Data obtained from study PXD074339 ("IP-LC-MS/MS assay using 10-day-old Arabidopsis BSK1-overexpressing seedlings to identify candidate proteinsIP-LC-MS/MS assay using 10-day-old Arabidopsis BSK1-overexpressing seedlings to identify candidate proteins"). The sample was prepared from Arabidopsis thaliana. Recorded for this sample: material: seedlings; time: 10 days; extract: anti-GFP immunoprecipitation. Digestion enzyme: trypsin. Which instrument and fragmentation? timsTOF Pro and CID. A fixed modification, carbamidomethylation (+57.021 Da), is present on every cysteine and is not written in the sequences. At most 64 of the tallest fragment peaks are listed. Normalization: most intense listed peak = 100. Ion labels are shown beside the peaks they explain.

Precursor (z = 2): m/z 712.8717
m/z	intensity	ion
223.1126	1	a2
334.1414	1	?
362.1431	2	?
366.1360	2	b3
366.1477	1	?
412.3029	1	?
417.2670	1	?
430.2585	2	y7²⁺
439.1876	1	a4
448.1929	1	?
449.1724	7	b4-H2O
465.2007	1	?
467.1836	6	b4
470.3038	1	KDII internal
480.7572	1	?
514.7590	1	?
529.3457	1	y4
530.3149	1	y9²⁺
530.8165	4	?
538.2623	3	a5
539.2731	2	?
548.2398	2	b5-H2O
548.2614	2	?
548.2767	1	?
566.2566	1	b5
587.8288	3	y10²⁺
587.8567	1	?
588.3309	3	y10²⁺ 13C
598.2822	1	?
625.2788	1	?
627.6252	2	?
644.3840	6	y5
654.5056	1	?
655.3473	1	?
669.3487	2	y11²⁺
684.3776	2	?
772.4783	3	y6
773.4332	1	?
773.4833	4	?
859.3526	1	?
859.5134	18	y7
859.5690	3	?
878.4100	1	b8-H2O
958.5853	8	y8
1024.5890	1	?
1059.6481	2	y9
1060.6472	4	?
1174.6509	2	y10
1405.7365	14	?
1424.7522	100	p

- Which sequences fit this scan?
  SYDTVSKDIIQR
Estimated probability: 99%

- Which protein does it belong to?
  Potassium channel (AT9943_LOCUS15971, A0A7G2F1R0), residues 936 to 947 (other genes whose proteins hold it: 6).